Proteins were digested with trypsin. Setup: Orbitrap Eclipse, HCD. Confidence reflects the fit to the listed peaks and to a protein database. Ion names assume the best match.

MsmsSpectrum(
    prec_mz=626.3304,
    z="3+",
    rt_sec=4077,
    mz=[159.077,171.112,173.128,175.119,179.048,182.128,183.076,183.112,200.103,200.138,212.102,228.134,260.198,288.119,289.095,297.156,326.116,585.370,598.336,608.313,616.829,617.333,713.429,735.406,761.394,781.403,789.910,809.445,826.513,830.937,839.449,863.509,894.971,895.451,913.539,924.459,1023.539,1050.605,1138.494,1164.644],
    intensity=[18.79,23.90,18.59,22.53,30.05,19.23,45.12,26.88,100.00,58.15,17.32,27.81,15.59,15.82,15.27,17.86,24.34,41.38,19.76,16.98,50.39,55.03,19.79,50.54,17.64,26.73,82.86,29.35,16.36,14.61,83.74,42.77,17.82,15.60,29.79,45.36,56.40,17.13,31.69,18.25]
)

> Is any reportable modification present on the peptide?
No modifications to list.

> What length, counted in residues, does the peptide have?
Residue count: 17.

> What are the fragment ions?
* 175.119 = y1
* 183.076 = b2-17
* 200.103 = b2
* 200.138 = QV-28 internal
* 228.134 = QV internal
* 585.370 = y5
* 713.429 = y6
* 781.403 = y14-17^2
* 789.910 = y14^2
* 826.513 = y7
* 830.937 = y15-17^2
* 839.449 = y15^2
* 894.971 = y16-17^2
* 913.539 = y8
* 1050.605 = y9
* 1164.644 = y10

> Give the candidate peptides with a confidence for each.
AQVGDELNHSIQPTLVR, firm, 99%

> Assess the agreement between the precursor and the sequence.
The computed m/z is 626.3340; the error is therefore -5.8 ppm.

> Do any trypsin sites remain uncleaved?
It has none.

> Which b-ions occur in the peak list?
b2.

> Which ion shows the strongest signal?
Identity of m/z 200.103: b2 - the first 2 residues (AQ), charge 1+.